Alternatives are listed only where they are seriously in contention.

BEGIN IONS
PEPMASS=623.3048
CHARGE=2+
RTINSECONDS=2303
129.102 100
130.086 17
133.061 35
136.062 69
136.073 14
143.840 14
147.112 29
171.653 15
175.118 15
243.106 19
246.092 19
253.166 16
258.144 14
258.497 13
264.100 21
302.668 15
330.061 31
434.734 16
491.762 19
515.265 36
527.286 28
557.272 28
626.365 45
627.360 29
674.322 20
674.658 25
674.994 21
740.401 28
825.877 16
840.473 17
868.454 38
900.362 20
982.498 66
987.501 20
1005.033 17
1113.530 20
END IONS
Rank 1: LRQEVNQNMN
Certainty: 99%
Modified residues: none | Share of listed intensity explained: 44% | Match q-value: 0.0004 | Precursor neutral mass: 1244.595 Da | Order not fixed by the main ion series: L1-E4
Interpreted peaks: 133.061 y1, 264.100 y2, 527.286 b4, 626.365 b5, 740.401 b6, 868.454 b7, 434.734 b7^2, 982.498 b8, 491.762 b8^2, 1113.530 b9, 557.272 b9^2, 246.092 y2-H2O, 253.166 b2-NH3, 840.473 a7, 627.360 b5 13C

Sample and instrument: The sample was taken from Mus musculus. Conditions of this sample: material: testis; treatment: immunoprecipitation with anti-SPPL2c beads; extract: 0.5% DDM lysate, on-bead tryptic digest. Proteolysis was carried out with trypsin. MS used: Q Exactive HF.